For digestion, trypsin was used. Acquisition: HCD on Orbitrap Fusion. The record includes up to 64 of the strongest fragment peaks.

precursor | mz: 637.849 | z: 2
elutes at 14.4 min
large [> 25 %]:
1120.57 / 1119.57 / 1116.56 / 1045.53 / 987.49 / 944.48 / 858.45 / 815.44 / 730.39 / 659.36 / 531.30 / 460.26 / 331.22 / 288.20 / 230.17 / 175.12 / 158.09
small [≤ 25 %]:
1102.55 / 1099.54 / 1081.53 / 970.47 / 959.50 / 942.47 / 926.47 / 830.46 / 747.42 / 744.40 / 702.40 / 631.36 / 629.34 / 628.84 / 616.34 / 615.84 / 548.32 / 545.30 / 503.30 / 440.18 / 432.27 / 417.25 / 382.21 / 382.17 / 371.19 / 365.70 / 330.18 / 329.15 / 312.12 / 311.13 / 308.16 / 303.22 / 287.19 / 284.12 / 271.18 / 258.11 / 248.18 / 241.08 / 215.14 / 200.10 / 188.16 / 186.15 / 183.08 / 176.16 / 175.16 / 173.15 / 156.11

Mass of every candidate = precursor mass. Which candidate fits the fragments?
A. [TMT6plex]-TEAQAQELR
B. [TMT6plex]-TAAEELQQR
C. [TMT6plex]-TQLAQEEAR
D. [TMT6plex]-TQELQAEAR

The answer is A, [TMT6plex]-TEAQAQELR.

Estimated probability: 0.99
Peak assignments: y1+ = 175.12, y2+ = 288.20, y3+ = 417.25, y4+ = 545.30, y5+ = 616.34, y6+ = 744.40, y7+ = 815.44, y8+ = 944.48, b1+ = 331.22, b2+ = 460.26, b3+ = 531.30, b4+ = 659.36, b5+ = 730.39, b6+ = 858.45, b7+ = 987.49, y1-NH3+ = 158.09, y2-NH3+ = 271.18, y8-H2O+ = 926.47, b7-NH3+ = 970.47, a1+ = 303.22, a2+ = 432.27, a3+ = 503.30, a4+ = 631.36, a5+ = 702.40, a6+ = 830.46, a7+ = 959.50, precursor-H2O++ = 628.84, precursor-NH3++ = 629.34, internal AQ = 200.10, internal QE = 258.11, internal EAQ-H2O = 311.13, internal EAQ = 329.15, internal QEL = 371.19, tag ion = 230.17